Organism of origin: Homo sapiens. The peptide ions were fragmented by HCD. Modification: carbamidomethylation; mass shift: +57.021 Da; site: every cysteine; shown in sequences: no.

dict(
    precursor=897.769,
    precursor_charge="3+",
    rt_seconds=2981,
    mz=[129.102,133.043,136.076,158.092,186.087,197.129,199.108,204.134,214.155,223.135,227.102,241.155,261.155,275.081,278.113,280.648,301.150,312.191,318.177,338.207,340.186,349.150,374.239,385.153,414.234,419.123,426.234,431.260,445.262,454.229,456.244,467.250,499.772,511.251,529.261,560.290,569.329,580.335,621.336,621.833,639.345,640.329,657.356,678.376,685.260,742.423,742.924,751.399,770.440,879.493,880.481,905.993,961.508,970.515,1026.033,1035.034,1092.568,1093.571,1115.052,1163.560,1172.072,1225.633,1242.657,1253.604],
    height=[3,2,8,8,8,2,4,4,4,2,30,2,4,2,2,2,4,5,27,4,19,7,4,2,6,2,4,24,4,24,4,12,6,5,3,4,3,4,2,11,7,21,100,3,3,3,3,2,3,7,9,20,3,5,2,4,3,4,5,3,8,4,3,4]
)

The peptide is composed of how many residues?
22 amino acid residues.

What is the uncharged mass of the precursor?
The value is 2690.285 Da, the product of (m/z − 1.00728) and 3.

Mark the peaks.
445.262 (y3), 223.135 (y3^2), 560.290 (y4), 280.648 (y4^2), 499.772 (y8^2), 1242.657 (y10), 621.833 (y10^2), 678.376 (y11^2), 742.423 (y12^2), 905.993 (y15^2), 970.515 (y16^2), 1035.034 (y17^2), 1115.052 (y18^2), 1172.072 (y19^2), 1253.604 (y20^2), 186.087 (b2), 349.150 (b3), 1225.633 (y10-17), 961.508 (y16-18^2), 1026.033 (y17-18^2), 1163.560 (y19-17^2), 158.092 (a2), 419.123 (int CEE), 456.244 (int PTEK), 569.329 (int PTEKL), 133.043 (imm. C(cam)), 136.076 (imm. Y), 742.924 (y12^2 iso1)

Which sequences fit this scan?
* NAYNCEEPTEKLPFPIIDDRNR [0.99]

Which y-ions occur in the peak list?
y3, y4, y8, y10, y11, y12, y15, y16, y17, y18, y19 and y20.

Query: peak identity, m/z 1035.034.
At m/z 1035.034: y17^2, corresponding to the last 17 residues (EEPTEKLPFPIIDDRNR), charge 2+.

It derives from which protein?
Peroxiredoxin-6 (PRDX6, P30041), residues 87 to 108.